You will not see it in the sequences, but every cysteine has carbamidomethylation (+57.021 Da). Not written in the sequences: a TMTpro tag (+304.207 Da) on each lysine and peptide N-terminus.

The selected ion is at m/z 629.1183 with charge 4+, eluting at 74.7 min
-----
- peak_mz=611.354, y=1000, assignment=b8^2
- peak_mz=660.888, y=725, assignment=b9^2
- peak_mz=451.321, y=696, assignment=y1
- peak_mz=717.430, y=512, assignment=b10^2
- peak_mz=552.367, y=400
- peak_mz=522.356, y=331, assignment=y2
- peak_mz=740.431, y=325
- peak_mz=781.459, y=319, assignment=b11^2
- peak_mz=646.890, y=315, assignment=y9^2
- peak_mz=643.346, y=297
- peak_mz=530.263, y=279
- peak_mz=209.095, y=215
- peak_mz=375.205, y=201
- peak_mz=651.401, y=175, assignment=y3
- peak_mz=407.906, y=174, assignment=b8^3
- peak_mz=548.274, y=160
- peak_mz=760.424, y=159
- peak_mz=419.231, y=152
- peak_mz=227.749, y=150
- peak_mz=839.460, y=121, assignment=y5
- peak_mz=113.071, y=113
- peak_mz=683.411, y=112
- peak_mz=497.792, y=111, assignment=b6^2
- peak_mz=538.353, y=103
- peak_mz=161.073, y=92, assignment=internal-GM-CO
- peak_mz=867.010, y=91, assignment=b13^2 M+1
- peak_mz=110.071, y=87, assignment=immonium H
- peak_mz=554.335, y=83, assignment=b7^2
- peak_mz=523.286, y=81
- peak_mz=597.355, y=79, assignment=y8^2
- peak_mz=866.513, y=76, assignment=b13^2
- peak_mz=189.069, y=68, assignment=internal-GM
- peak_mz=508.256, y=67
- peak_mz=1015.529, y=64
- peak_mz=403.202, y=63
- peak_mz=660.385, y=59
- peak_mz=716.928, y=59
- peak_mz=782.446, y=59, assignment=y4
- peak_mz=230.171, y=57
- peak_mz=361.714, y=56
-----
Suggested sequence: GRPLHELNVLQLGMEAK
Match probability: 0.99
Share of listed intensity explained: 62%
Cleavages seen: 11 of 16
Protein match: Intermembrane lipid transfer protein VPS13C (VPS13C, Q709C8)
Location: 1446-1462
Precursor neutral mass: 2512.444 Da
Stretches of unproven order: G1-E6

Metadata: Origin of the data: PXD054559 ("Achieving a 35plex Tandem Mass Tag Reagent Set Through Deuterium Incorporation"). Sample: Homo sapiens. Experimental condition: material: cells. The enzyme used for digestion was trypsin. Precursor fragmentation: HCD.